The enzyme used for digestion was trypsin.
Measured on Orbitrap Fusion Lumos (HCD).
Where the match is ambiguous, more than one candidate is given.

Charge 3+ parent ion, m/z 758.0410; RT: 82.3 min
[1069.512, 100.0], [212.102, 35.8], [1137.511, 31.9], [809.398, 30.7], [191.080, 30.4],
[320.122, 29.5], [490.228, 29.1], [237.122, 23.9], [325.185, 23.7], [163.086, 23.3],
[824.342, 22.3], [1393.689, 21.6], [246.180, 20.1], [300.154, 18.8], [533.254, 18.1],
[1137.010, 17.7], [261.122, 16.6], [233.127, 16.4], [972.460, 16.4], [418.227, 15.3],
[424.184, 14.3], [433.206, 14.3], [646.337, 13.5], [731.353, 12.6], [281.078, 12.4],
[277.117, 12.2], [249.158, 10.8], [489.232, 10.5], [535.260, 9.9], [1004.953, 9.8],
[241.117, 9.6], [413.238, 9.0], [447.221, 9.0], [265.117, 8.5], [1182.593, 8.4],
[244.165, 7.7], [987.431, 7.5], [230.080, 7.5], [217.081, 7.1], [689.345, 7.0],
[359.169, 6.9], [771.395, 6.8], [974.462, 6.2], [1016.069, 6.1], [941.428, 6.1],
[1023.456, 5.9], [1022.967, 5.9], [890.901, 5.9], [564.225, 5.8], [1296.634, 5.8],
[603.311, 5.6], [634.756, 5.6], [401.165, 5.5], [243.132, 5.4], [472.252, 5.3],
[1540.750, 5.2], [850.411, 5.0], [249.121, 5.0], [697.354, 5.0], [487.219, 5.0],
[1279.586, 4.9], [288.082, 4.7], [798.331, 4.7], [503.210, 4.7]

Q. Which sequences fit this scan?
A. (carb)-FELGLEFPNLPYYIDGDVK (fairly confident)

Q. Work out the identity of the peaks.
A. {"163.09": "a1", "191.08": "b1", "212.10": "PN internal", "233.13": "PY-CO internal", "243.13": "EL internal", "246.18": "y2", "249.12": "EF-CO internal", "261.12": "PY internal", "277.12": "EF internal", "288.08": "DGD internal", "300.15": "ELG internal", "320.12": "b2", "325.19": "PNL internal", "359.17": "FPN internal", "401.17": "IDGD internal", "413.24": "ELGL internal", "418.23": "y4", "424.18": "PYY internal", "433.21": "b3", "447.22": "GLEF internal", "472.25": "FPNL internal", "490.23": "b4", "533.25": "y5", "535.26": "y9 2+", "603.31": "b5", "646.34": "y6", "697.35": "y12 2+", "809.40": "y7", "972.46": "y8", "1069.51": "y9", "1182.59": "y10", "1296.63": "y11", "1393.69": "y12", "1540.75": "y13"}

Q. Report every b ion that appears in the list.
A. b1, b2, b3, b4 and b5.

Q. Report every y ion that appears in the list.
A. y2, y4, y5, y6, y7, y8, y9, y10, y11, y12 and y13.

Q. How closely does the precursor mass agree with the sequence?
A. From the calculated m/z, 758.0439, an error of -3.9 ppm follows.

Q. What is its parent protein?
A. Glutathione S-transferase class-mu 26 kDa isozyme (P08515, Schistosoma japonicum), residues 46 to 64.